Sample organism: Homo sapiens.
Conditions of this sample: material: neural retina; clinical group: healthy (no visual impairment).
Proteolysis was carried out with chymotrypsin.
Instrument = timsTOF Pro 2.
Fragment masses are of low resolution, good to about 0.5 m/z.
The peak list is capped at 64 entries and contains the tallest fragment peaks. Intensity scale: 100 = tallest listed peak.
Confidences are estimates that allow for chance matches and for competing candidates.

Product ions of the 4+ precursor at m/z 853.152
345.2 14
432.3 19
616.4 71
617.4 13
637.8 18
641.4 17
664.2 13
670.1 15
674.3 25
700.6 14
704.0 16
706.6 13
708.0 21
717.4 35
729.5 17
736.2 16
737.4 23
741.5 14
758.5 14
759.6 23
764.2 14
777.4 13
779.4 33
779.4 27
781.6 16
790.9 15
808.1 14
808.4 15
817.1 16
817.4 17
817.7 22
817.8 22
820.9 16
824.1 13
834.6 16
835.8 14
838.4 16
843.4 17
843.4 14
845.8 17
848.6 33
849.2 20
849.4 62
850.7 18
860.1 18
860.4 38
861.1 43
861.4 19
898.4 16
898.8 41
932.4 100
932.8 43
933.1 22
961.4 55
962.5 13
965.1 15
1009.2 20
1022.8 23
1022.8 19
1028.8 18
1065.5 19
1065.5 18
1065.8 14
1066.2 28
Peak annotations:
345.2,y3
432.3,y4
616.4,y6
717.4,y7
961.4,y9
932.8,y17(2+)
860.4,b23(3+)
898.8,b24(3+)
779.4,y21(3+) or b21(3+)
848.6,prec-H2O(4+)
617.4,y6 isotope
962.5,y9 isotope
Rank 1: DVDEKTGNSESKKKPC[Carbamidomethyl]SETSQIEDTPSSKPT (confidence 0.99)
Modified residues: carbamidomethylation on C16
Chemical formula: C138H229N39O59S
Monoisotopic mass: 3408.5839 Da
Intensity explained: 28%
Taxon: Homo sapiens
Precursor neutral mass: 3408.579 Da